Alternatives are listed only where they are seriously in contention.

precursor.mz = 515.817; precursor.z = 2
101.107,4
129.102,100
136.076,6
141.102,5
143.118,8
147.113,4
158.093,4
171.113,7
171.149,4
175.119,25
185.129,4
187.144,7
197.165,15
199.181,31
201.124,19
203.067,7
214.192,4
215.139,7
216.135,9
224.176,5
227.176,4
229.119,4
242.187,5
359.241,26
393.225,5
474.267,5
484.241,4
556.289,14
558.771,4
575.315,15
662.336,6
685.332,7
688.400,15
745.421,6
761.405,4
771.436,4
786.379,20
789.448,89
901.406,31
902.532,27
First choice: KITLTDAIR
Confidence: 0.99
Modified residues: none; Molecular formula: C45H83N13O14; Share of listed intensity explained: 43%; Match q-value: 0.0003; Protein match: Ribosome hibernation promoting factor (raiA, D5RD85); Protein's organism: Fusobacterium nucleatum
Labelled peaks: 789.448 y7, 902.532 y8, 359.241 y3, 175.119 y1, 688.400 y6, 575.315 y5, 215.139 internal IT, 187.144 internal IT-CO, 224.176 b2-H2O, 242.187 b2, 474.267 y4, 101.107 a1, 158.093 y1-NH3, 771.436 y7-H2O, 214.192 a2, 185.129 internal AI
Probable co-eluting peptide: LISDSKDTEYFAR (3+, m/z 515.59): 227.176 b2, 393.225 y3, 556.289 y4, 685.332 y5, 786.379 y6, 901.406 y7

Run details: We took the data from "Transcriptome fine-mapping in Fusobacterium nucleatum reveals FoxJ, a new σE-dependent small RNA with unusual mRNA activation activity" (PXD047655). organism=Fusobacterium nucleatum subsp. nucleatum ATCC 23726. Conditions of this sample: strain: ATCC 23726; material: cells; genome: NZ_CP028109.1. The protease here was trypsin. Spectra were recorded on Orbitrap Fusion using HCD fragmentation.